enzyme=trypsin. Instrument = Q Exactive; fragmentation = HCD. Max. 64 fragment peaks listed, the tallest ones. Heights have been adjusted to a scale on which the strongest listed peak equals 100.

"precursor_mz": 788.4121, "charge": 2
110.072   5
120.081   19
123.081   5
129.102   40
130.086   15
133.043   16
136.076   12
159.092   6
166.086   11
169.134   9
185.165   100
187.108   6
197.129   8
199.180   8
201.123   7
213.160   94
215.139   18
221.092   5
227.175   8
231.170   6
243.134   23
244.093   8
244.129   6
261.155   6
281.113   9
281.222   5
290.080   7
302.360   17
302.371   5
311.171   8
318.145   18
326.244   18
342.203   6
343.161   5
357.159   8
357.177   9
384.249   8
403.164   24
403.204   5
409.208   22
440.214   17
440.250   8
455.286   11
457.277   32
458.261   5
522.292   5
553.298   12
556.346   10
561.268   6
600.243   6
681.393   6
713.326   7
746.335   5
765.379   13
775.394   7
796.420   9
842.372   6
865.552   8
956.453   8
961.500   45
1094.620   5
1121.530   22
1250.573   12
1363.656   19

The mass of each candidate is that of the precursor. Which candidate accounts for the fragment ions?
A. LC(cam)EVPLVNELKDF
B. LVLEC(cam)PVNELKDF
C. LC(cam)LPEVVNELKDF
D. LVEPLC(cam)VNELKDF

Answer: B, LVLEC(cam)PVNELKDF. A count of matched b and y ions gives 6 for A, 13 for B, 5 for C and 8 for D.

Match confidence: confident, 99%
Peak identities: 120.081 = Imm-F | 133.043 = Imm-C(cam) | 166.086 = y1 | 169.134 = internal PV-CO | 185.165 = a2 | 197.129 = internal PV | 213.160 = b2 | 215.139 = internal LE-CO | 243.134 = internal LE | 244.093 = internal NE | 244.129 = internal KD | 281.113 = y2 | 290.080 = internal EC(cam) | 311.171 = internal PVN | 326.244 = b3 | 342.203 = internal VLE | 343.161 = internal VNE | 357.159 = internal C(cam)PV | 357.177 = internal NEL | 403.164 = internal LEC(cam) | 409.208 = y3 | 440.214 = internal PVNE | 455.286 = b4 | 522.292 = y4 | 553.298 = internal PVNEL | 561.268 = y9^2 | 681.393 = internal PVNELK | 765.379 = y6 | 961.500 = y8 | 1121.530 = y9 | 1250.573 = y10 | 1363.656 = y11